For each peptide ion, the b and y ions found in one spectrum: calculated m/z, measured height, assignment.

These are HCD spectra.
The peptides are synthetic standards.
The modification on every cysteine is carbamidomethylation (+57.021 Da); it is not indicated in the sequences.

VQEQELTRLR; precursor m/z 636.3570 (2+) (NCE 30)
175.119 100 y1
228.134 79 b2
288.203 24 y2
329.722 9 y5^2
357.177 23 b3
458.272 93 y7^2
485.235 7 b4
522.793 45 y8^2
586.823 51 y9^2
658.436 20 y5
787.478 7 y6
984.511 41 b8
1044.580 38 y8
1097.595 42 b9

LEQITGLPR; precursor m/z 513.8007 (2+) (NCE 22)
175.119 2 y1
243.134 58 b2
272.172 43 y2
371.193 64 b3
385.256 7 y3
392.737 55 y7^2
442.277 54 y4
457.259 12 y8^2
484.277 22 b4
543.325 100 y5
585.324 15 b5
642.346 4 b6
656.409 57 y6
755.430 10 b7
784.468 80 y7
913.510 7 y8

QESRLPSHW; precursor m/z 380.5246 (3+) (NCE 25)
205.097 42 y1
263.624 27 y4^2
342.156 32 y2
398.217 10 y6^2
429.188 28 y3
441.733 60 y7^2
468.238 20 b8^2
506.254 30 y8^2
526.241 100 y4
639.325 7 y5
798.410 5 b7

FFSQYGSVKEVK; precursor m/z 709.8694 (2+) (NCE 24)
147.113 21 y1
246.181 37 y2
295.144 49 b2
375.224 9 y3
382.176 16 b3
503.319 12 y4
510.235 11 b4
519.285 5 y9^2
562.801 100 y10^2
602.387 5 y5
636.335 37 y11^2
673.298 11 b5
689.419 6 y6
746.441 58 y7
909.504 52 y8
1037.563 16 y9
1124.595 76 y10
1173.557 30 b10
1271.663 3 y11
1272.626 21 b11

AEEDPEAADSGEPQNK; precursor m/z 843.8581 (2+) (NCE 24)
147.113 4 y1
201.087 56 b2
261.156 7 y2
330.130 15 b3
445.157 53 b4
486.267 100 y4
542.209 5 b5
621.784 88 y12^2
671.252 18 b6
679.297 12 y13^2
742.289 28 b7
743.818 15 y14^2
759.363 21 y7
813.326 27 b8
874.390 40 y8
928.353 5 b9
945.427 45 y9
1016.464 31 y10
1145.507 7 y11
1201.449 34 b12
1242.560 84 y12
1357.587 16 y13
1426.560 4 b14

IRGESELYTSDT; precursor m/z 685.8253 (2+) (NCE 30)
120.066 23 y1
235.092 42 y2
270.192 4 b2
322.124 16 y3
336.669 2 b6^2
393.211 9 b7^2
423.172 19 y4
456.257 6 b4
474.743 8 b8^2
525.267 20 b9^2
543.289 4 b5
586.235 7 y5
626.296 2 b11^2
672.331 43 b6
785.415 100 b7
948.479 89 b8
1049.526 32 b9
1136.558 17 b10
1251.585 9 b11

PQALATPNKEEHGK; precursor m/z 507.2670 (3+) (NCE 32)
147.113 11 y1
204.134 42 y2
226.119 96 b2
297.156 55 b3
341.193 32 y3
364.190 7 y6^2
410.240 24 b4
421.212 8 y7^2
469.738 93 y8^2
470.236 58 y4
481.277 26 b5
520.262 30 y9^2
525.783 2 b10^2
555.781 19 y10^2
582.325 19 b6
590.304 3 b11^2
599.278 41 y5
612.323 30 y11^2
647.841 100 y12^2
658.833 3 b12^2
687.344 2 b13^2
711.870 39 y13^2
727.373 28 y6
841.416 22 y7
938.469 81 y8
1039.517 15 y9
1110.554 17 y10
1179.600 2 b11
1223.638 4 y11

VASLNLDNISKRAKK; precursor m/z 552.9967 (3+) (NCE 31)
147.113 10 y1
171.113 25 b2
258.145 8 b3
275.208 8 y2
472.804 4 y8^2
502.346 2 y4
530.317 7 y9^2
586.859 10 y10^2
643.881 39 y11^2
700.423 29 y12^2
717.473 5 y6
743.939 100 y13^2
755.939 3 b14^2
779.457 52 y14^2
830.557 1 y7
944.600 3 y8
1059.627 3 y9

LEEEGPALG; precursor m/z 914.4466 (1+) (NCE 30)
189.123 16 y2
243.134 38 b2
260.160 5 y3
357.213 100 y4
372.177 24 b3
414.235 41 y5
501.219 12 b4
543.277 8 y6
558.241 15 b5
655.293 3 b6
672.320 5 y7
726.330 37 b7
839.415 14 b8

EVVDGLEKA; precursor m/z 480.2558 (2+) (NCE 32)
218.150 55 y2
229.118 35 b2
259.153 2 y5^2
347.193 29 y3
366.200 4 y7^2
460.277 7 y4
517.298 60 y5
632.325 100 y6
731.393 77 y7
830.462 4 y8

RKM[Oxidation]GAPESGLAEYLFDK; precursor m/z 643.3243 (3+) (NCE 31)
147.113 23 y1
262.140 41 y2
280.652 16 b5^2
285.203 3 b2
329.179 19 b6^2
393.700 41 b7^2
409.208 62 y3
432.239 4 b3
437.216 25 b8^2
443.221 7 y7^2
465.727 57 b9^2
489.260 4 b4
499.763 9 y8^2
522.269 64 b10^2
557.787 22 b11^2
560.297 56 b5
571.790 1 y10^2
622.309 36 b12^2
657.350 1 b6
684.838 21 y12^2
685.356 59 y5
703.840 15 b13^2
760.382 6 b14^2
786.393 17 b7
814.398 50 y6
833.917 1 b15^2
873.425 6 b8
885.435 100 y7
886.432 42 y16^2
891.430 3 b16^2
930.446 25 b9
998.519 12 y8
1043.530 5 b10
1055.541 24 y9
1114.567 2 b11
1142.573 28 y10
1243.610 2 b12
1271.615 6 y11
1368.668 4 y12